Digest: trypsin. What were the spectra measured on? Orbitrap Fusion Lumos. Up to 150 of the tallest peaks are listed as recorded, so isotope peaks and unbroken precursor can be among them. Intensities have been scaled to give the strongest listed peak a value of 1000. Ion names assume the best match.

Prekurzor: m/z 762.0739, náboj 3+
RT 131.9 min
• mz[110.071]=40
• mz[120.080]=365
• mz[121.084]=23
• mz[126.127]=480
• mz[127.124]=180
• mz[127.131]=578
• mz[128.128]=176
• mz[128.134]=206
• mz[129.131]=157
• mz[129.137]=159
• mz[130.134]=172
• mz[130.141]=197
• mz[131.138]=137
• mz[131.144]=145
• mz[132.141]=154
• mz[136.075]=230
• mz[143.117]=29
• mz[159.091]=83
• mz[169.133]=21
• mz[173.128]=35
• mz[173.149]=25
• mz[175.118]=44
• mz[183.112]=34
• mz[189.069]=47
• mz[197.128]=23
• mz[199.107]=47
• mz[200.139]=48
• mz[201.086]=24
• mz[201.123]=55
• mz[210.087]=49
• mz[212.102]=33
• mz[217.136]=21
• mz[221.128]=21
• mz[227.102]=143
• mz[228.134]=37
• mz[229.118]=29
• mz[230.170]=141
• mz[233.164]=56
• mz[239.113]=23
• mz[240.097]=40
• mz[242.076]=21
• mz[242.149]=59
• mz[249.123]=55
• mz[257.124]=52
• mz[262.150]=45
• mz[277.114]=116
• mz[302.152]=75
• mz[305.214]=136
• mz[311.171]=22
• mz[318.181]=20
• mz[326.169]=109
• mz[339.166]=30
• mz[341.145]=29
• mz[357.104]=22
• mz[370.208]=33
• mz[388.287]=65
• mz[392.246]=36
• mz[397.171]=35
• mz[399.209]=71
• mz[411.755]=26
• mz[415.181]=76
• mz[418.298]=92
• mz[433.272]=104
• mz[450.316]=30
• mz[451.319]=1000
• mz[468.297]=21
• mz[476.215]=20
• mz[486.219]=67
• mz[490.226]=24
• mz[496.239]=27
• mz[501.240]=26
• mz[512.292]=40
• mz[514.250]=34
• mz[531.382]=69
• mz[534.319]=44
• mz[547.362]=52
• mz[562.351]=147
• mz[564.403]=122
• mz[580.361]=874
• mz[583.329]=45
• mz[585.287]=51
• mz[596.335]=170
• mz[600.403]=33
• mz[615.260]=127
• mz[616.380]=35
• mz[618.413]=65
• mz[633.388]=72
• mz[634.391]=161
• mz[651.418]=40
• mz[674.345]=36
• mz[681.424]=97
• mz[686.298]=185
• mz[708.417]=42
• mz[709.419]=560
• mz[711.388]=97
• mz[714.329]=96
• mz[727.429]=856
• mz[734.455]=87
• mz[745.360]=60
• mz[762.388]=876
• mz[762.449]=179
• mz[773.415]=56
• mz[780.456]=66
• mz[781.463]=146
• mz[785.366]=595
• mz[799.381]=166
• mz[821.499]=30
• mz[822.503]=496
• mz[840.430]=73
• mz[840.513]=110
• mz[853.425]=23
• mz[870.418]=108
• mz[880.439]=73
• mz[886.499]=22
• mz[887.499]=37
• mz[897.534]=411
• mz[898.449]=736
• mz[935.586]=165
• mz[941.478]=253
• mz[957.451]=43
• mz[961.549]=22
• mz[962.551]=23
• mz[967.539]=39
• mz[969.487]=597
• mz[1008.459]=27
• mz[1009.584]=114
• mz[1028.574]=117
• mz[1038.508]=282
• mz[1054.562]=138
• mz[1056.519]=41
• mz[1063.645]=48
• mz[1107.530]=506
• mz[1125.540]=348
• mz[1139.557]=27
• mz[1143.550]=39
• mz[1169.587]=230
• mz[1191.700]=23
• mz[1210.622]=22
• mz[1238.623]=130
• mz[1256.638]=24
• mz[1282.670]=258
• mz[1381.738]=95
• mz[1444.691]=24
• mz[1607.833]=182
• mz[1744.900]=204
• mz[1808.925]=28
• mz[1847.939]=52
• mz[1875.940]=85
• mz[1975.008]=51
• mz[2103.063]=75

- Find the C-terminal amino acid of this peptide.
  K = lysine.

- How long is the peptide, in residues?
  Number of residues: 19.

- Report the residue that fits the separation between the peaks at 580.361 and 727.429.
  The residue matching the gap of 147.068 is phenylalanine (F), residue mass 147.068.

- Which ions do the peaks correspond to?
  y1+ = 451.319; y2+ = 580.361; y3+ = 727.429; y4+ = 840.513; y5+ = 897.534; y6+ = 1028.574; b2+ = 197.128; b5+ = 514.250; b6+ = 585.287; b7+ = 714.329; b8+ = 785.366; b9+ = 898.449; b10+ = 969.487; b11+ = 1056.519; b12+ = 1143.550; b13+ = 1256.638; b15+ = 1444.691; y2-H2O+ = 562.351; y3-H2O+ = 709.419; y4-H2O+ = 822.503; y4-H2O++ = 411.755; b5-H2O+ = 496.239; b9-H2O+ = 880.439; b11-H2O+ = 1038.508; b12-H2O+ = 1125.540; b13-H2O+ = 1238.623; a2+ = 169.133; int(SL-CO) = 173.128; int(SL-H2O) = 183.112; int(MG) = 189.069; int(EA) = 201.086; int(SL) = 201.123; int(LMG) = 302.152; int(GLF) = 318.181; int(PSTE) = 415.181; int(PSTEA) = 486.219; int(PSTEAE) = 615.260; immonium F = 120.080; intact tag = 305.214; tag reporter = 126.127; tag reporter = 127.124; tag reporter = 127.131; tag reporter = 128.128; tag reporter = 128.134; tag reporter = 129.131; tag reporter = 129.137; tag reporter = 130.134; tag reporter = 130.141; tag reporter = 131.138; tag reporter = 131.144; tag reporter = 132.141; immonium F isotope = 121.084

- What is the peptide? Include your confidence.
  1) VPSTEAEALASSLMGLFEK[TMTpro] (very high, 99%)

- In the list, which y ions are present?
  y1, y2, y3, y4, y5 and y6.